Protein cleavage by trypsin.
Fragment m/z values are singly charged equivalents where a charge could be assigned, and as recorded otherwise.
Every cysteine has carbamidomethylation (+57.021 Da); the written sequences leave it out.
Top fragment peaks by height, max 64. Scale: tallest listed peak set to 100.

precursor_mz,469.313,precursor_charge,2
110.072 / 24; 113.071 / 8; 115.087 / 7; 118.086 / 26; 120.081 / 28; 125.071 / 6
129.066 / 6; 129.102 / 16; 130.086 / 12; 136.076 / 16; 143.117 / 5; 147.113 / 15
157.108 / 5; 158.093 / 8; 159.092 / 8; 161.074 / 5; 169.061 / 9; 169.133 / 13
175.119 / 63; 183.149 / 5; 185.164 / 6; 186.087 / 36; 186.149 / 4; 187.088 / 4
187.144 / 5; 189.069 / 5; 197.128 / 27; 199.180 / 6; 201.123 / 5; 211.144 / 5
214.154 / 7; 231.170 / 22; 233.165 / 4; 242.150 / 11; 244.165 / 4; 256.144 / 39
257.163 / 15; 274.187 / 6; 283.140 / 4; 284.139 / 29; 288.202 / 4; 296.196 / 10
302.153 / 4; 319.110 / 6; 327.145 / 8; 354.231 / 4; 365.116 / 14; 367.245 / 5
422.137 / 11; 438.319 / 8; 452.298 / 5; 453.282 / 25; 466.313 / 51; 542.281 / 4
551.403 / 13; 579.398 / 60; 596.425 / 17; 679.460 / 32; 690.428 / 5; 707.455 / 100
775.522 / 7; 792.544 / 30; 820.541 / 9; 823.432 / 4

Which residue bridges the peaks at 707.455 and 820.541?
They sit 113.086 apart, and that matches leucine or isoleucine (L/I) (residue mass 113.084).

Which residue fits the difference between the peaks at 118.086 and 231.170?
Here the gap is 113.084, a match for leucine or isoleucine (L/I) with its residue mass of 113.084.

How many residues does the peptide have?
Residues: 8.

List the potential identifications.
RPLVLQLV
Est. probability: 0.98

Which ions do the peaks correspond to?
b6: 707.455
b5: 579.398
b4: 466.313
a6: 679.460
a7: 792.544
y1: 118.086
y2: 231.170
a5: 551.403
b7: 820.541
a4: 438.319
b3: 367.245
b6-NH3: 690.428
b6²⁺: 354.231

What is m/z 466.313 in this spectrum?
m/z 466.313 corresponds to b4, i.e. the first 4 residues (RPLV), charge 1+.

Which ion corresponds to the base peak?
m/z 707.455 is assigned as b6, that is, the first 6 residues (RPLVLQ), charge 1+.